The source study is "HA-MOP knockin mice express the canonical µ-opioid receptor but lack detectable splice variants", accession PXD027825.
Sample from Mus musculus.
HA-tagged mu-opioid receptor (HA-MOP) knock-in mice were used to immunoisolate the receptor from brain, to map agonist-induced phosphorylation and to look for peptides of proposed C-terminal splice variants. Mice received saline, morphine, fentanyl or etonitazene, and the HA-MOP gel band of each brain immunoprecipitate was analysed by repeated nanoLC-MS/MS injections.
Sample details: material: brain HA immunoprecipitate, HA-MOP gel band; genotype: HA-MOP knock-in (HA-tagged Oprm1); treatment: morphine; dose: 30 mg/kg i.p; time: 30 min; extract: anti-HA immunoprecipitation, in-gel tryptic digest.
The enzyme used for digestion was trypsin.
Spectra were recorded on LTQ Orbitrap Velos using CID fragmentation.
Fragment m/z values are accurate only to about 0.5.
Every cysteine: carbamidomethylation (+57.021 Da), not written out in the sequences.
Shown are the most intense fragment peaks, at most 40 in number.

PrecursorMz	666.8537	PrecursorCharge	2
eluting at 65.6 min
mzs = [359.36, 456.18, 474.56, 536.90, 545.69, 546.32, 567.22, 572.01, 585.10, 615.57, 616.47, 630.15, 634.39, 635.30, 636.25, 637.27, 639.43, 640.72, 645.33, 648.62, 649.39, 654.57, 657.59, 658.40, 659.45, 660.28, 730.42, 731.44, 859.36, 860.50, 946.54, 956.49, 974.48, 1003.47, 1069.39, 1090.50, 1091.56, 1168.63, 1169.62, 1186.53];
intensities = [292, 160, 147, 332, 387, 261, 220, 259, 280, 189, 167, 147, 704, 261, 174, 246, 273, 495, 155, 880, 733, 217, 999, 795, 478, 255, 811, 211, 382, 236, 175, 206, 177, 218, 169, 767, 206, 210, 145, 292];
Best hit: EISGSEASNVIVK, probability 0.99
Modifications: none
Theoretical neutral mass: 1331.6933 Da
Bond coverage: 7 of 12
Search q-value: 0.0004
Marked peaks: 359.36 y3, 456.18 b5-H2O, 545.69 y11²⁺, 585.10 b6-H2O, 657.59 p-H2O²⁺, 730.42 y7, 731.44 y7+i, 859.36 y8, 860.50 y8+i, 946.54 y9, 956.49 b10-H2O, 974.48 b10, 1003.47 y10, 1069.39 b11-H2O, 1090.50 y11, 1091.56 y11+i, 1168.63 b12-H2O, 1169.62 b12-H2O+i, 1186.53 b12